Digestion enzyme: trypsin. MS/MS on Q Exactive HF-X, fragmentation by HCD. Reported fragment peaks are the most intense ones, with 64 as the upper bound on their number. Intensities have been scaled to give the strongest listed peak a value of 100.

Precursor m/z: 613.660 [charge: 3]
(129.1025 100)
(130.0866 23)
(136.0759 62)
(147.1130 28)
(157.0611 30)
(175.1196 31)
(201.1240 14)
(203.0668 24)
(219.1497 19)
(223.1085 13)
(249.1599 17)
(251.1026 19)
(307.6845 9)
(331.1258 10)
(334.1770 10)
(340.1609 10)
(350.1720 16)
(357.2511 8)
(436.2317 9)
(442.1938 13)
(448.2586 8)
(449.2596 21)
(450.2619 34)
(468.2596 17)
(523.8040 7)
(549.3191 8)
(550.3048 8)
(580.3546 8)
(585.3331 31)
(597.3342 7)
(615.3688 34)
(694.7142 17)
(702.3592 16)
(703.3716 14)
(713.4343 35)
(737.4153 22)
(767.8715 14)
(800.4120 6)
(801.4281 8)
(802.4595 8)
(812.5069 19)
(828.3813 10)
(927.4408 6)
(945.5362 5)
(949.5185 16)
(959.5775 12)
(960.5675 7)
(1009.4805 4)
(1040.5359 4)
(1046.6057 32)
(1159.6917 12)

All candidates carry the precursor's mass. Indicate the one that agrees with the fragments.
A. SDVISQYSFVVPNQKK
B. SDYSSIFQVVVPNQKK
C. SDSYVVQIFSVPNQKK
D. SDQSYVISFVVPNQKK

Option D: SDQSYVISFVVPNQKK. b and y ions matched in the spectrum: 8 for A, 6 for B, 4 for C and 11 for D.

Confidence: 0.99
Annotated peaks:
  147.1130 y1+
  307.6845 y5++
  713.4343 y6+
  812.5069 y7+
  959.5775 y8+
  1046.6057 y9+
  523.8040 y9++
  1159.6917 y10+
  580.3546 y10++
  203.0668 b2+
  331.1258 b3+
  129.1025 y1-H2O+
  130.0866 y1-NH3+
  597.3342 y5-NH3+
  1009.4805 b9-H2O+
  334.1770 internal SFV
  340.1609 internal PNQ
  350.1720 internal SYV
  468.2596 internal PNQK
  136.0759 imm(Y)